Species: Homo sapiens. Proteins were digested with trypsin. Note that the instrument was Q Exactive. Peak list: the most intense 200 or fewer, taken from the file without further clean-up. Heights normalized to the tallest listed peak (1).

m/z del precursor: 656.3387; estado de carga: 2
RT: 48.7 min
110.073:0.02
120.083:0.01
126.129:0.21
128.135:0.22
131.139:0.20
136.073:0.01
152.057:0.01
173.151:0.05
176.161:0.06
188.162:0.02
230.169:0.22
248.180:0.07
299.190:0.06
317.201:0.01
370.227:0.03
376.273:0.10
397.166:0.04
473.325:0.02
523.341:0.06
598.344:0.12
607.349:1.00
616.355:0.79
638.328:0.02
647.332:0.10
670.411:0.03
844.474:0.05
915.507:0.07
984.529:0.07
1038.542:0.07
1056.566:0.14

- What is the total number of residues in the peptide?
  Peptide length = 7 residues.

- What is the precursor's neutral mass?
  Subtract 1.00728 from the m/z and multiply the result by 2: 1310.663 Da.

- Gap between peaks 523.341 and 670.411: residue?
  A gap of 147.070 fits phenylalanine (F), residue mass 147.068.

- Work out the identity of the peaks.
  376.273 (y1 +K(+229.16)), 523.341 (y2 +F), 670.411 (y3 +F), 844.474 (y5 +SS), 915.507 (y6 +A), 397.166 (b1 +(+229.16)-S(+79.97)), 370.227 (b2-H3PO4), 607.349 (prec-H3PO4^2), 647.332 (prec-H2O^2), 230.169 (cleaved tag), 126.129 (tag reporter), 128.135 (tag reporter), 131.139 (tag reporter)

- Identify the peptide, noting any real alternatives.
  (+229.16)-S(+79.97)ASSFFK(+229.16)
Probability correct: 99%
Alternatives: -